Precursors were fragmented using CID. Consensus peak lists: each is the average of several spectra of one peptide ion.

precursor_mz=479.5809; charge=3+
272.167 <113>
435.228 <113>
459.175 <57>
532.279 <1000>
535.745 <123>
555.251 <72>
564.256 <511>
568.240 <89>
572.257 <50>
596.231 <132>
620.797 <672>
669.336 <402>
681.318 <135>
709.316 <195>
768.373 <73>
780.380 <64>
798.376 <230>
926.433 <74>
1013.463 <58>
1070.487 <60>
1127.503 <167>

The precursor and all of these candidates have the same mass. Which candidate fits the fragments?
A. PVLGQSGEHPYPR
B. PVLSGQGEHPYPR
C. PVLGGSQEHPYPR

Candidate C.

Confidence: secure
Labelled peaks: 272.167 = y2, 435.228 = y3, 532.279 = y4, 535.745 = y9++, 555.251 = y10-H2O++, 564.256 = y10++, 620.797 = y11++, 669.336 = y5, 768.373 = b8, 798.376 = y6, 926.433 = y7, 1013.463 = y8, 1070.487 = y9, 1127.503 = y10